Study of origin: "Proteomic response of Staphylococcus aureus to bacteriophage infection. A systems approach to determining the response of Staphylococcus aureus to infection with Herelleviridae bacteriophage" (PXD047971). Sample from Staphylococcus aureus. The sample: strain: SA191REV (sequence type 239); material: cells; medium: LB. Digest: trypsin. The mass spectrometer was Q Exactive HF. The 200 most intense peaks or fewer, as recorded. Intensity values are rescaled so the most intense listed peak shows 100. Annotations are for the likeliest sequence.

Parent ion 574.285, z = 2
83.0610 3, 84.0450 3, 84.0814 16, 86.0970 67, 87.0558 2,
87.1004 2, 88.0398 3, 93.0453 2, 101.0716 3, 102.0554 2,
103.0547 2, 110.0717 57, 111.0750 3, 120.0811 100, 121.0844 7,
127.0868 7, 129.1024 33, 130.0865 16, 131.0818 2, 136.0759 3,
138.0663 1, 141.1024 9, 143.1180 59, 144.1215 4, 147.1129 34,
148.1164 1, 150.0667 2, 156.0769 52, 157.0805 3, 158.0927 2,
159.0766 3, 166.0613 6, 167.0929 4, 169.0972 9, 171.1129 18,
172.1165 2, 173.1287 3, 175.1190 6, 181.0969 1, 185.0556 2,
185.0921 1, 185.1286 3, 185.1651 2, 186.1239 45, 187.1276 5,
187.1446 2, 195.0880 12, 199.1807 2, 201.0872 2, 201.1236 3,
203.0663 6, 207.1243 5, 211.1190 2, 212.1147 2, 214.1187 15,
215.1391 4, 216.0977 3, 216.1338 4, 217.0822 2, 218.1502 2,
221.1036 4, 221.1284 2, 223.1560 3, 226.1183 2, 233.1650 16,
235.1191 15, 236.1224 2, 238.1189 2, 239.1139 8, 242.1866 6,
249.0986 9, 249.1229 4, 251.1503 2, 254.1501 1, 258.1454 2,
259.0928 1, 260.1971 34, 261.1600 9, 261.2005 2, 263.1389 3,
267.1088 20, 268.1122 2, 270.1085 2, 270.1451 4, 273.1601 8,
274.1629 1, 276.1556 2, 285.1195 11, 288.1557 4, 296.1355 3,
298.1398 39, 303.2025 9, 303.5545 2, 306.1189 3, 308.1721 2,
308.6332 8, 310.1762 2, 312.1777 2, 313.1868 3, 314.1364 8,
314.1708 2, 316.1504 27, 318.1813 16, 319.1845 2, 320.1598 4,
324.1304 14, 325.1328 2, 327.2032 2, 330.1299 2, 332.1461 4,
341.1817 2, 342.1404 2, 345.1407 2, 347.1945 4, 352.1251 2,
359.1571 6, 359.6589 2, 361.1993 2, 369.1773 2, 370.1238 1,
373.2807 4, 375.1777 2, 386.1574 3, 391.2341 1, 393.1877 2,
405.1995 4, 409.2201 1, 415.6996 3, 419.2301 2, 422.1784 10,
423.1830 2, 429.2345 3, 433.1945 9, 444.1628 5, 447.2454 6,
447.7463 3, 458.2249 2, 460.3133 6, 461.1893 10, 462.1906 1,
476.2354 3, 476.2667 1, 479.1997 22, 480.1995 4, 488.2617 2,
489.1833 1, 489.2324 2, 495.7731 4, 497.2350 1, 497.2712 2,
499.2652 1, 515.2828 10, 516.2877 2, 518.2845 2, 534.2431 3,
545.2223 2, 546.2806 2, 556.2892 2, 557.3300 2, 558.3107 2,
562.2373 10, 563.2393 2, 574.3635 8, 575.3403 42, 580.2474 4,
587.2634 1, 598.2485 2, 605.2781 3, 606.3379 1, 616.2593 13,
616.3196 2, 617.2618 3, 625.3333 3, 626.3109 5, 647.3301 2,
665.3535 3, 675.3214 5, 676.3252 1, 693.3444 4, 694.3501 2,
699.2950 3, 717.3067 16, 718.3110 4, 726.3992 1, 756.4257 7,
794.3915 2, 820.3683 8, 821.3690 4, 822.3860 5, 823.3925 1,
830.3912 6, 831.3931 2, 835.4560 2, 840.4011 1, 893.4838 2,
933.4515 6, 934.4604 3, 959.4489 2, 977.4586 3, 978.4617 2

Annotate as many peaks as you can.
- F immonium, 120.0811
- L/I immonium, 86.0970
- a2, 143.1180
- H immonium, 110.0717
- y1, 156.0769
- y4, 479.1997
- y2-H2O, 267.1088
- b2, 171.1129
- y6, 717.3067
- internal-IF-CO, 233.1650
- b3, 318.1813
- internal-GHE, 324.1304
- y5, 616.2593
- internal-HG, 195.0880
- y2, 285.1195
- y4-H2O, 461.1893
- y3, 422.1784
- internal-THGH, 433.1945
- internal-IF, 261.1600
- internal-TH, 239.1139
- y5++, 308.6332
- F immonium isotope, 121.0844
- y6++, 359.1571
- y7, 830.3912
- internal-TH-H2O, 221.1036
- y6 isotope, 718.3110
- y4 isotope, 480.1995
- a2 isotope, 144.1215
- internal-LT, 215.1391
- internal-HGH, 332.1461
- internal-HG-CO, 167.0929
- H immonium isotope, 111.0750
- internal-THG, 296.1355
- y5 isotope, 617.2618
- y8, 977.4586
- internal-GHE-H2O, 306.1189
- y6-H2O, 699.2950
- y1 isotope, 157.0805
- E-H2O immonium, 84.0450
- y7++, 415.6996
- y7 isotope, 831.3931
- b3 isotope, 319.1845
- b2 isotope, 172.1165
- E immonium, 102.0554
- y2-H2O isotope, 268.1122
- internal-TH-CO, 211.1190
- L/I immonium isotope, 87.1004
- y3 isotope, 423.1830
- y5-H2O, 598.2485
- y8++, 489.2324
- y8-H2O, 959.4489
- y8 isotope, 978.4617
- internal-GHE isotope, 325.1328
- y6++ isotope, 359.6589
- internal-LT-CO, 187.1446
- y4-H2O isotope, 462.1906
- internal-LTHG, 409.2201
- b7, 726.3992
- internal-FLTH, 499.2652
- y1-H2O, 138.0663

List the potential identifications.
GIFLTHGHEH
Confidence: 0.99

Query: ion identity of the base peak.
The peak at m/z 120.0811 is F immonium: the immonium ion of phenylalanine.